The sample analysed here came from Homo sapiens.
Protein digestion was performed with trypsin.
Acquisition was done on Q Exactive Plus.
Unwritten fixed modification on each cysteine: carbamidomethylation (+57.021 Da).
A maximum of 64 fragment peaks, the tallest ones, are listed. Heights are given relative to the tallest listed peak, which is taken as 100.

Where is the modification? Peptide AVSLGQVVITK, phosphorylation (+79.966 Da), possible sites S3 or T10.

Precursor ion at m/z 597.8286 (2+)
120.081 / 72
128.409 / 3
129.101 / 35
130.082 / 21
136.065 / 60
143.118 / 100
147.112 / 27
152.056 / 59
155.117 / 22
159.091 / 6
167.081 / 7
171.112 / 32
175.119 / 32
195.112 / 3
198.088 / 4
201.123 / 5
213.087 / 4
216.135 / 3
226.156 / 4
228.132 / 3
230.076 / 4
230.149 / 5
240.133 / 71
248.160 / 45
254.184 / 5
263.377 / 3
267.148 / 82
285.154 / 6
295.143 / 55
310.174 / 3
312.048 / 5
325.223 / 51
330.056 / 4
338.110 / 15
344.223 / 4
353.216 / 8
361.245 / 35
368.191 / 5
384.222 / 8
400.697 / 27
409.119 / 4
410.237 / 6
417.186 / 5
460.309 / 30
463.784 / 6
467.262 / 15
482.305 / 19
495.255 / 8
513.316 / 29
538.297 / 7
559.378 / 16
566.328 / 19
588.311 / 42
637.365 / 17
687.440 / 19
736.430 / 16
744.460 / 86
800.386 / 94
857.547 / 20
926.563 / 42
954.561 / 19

S3 is the site: AVS(ph)LGQVVITK. Placement on S3 fits y2 at 248.160, y3 at 361.245 and y7 at 744.460; placement on T10 does not.

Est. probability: 99%
Fragment matches: {"y1": 147.112, "y2": 248.160, "y3": 361.245, "y4": 460.309, "y5": 559.378, "y6": 687.440, "y6++": 344.223, "y7": 744.460, "y8": 857.547, "b2": 171.112, "b3": 338.110, "y1-H2O": 129.101, "y2-H2O": 230.149, "y9-H3PO4": 926.563, "y9-H3PO4++": 463.784, "y10-H3PO4++": 513.316, "b3-H3PO4": 240.133, "b4-H3PO4": 353.216, "b5-H3PO4": 410.237, "b6-H3PO4": 538.297, "b7-H3PO4": 637.365, "b8-H3PO4": 736.430, "a2": 143.118, "int. QV": 228.132, "int. GQV": 285.154, "int. GQVV": 384.222}